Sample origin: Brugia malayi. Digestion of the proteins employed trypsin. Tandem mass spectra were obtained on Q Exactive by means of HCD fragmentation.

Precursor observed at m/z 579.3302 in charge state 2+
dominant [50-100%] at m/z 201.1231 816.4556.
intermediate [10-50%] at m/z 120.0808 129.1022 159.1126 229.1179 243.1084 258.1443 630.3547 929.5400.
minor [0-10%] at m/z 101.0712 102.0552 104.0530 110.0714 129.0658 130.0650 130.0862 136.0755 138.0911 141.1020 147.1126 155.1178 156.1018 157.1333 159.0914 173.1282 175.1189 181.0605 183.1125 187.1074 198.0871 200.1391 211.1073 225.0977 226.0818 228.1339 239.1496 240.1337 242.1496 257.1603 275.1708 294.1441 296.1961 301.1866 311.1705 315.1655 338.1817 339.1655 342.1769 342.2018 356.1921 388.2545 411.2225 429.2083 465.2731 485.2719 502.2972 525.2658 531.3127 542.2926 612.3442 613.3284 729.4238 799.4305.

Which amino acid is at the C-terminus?
Lysine, i.e. K.

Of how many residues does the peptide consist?
10 amino acid residues.

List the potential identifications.
DLISVQNLQK, probability 0.99

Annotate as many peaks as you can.
Imm-Q	101.0712
y1-18	129.1022
y1-17	130.0862
y1	147.1126
SV-28 internal	159.1126
SV internal	187.1074
VQ-28 internal	200.1391
a2	201.1231
b2-18	211.1073
VQ internal	228.1339
b2	229.1179
LQ internal	242.1496
QN internal	243.1084
y2-18	257.1603
y2-17	258.1443
y2	275.1708
SVQ internal	315.1655
VQN internal	342.1769
b3	342.2018
QNL internal	356.1921
y3	388.2545
b4-18	411.2225
SVQN internal	429.2083
y8^2+	465.2731
y4-17	485.2719
y4	502.2972
y5-17	613.3284
y5	630.3547
y6	729.4238
y7-17	799.4305
y7	816.4556
y8	929.5400

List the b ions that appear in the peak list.
b2 and b3.

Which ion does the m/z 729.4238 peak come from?
Assignment for m/z 729.4238: y6, i.e. the last 6 residues (VQNLQK), charge 1+.